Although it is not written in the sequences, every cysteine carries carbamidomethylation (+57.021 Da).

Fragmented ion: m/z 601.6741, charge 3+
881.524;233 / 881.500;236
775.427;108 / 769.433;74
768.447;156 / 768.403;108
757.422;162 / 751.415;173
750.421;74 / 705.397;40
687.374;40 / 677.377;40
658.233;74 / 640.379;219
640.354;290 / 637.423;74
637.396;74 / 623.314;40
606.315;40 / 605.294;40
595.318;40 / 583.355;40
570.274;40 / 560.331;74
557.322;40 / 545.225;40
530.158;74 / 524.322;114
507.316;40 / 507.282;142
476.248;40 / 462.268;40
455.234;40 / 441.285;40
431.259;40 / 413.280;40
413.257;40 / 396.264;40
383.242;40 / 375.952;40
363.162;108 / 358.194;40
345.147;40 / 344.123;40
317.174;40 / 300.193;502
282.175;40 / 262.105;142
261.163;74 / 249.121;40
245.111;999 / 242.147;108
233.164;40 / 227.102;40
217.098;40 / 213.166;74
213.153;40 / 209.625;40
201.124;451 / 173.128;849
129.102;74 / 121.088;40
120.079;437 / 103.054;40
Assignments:
y2: 245.111
y3: 358.194
y4: 455.234
y5: 583.355
y6: 640.379
y7: 768.403
y8: 881.500
b2: 201.124
b3: 300.193
b4: 413.280
b5: 560.331
b7: 775.427
y2-H2O: 227.102
y6-NH3: 623.314
y7-H2O: 750.421
y7-NH3: 751.415
y12-NH3++: 687.374
b3-H2O: 282.175
b7-H2O: 757.422
a2: 173.128
internal LQ: 242.147
internal TF: 249.121
internal FNT-H2O: 345.147
internal FNT: 363.162
internal LFNT: 476.248
imm. F: 120.079
Candidate sequences:
* SLVLFNTFLQGKPLPE	99%
PTMs: none
Elemental formula: C86H135N19O23
Error: +1.5 ppm
Bond coverage: 12 of 15
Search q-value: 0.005
Neutral mass: 1802.000 Da
Peptide ends: one end was not made by the enzyme
Order not shown by the fragments: S1-L2, N6-T7, P15-E16

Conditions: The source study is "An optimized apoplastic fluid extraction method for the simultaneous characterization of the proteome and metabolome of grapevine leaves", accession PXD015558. Sample source (organism): Vitis vinifera. Recorded for this sample: material: leaf apoplastic fluid; extract: apoplastic proteins, methanol/ammonium acetate precipitated, in-gel trypsin digest. Digestion of the proteins employed trypsin. Data were collected on TripleTOF 6600.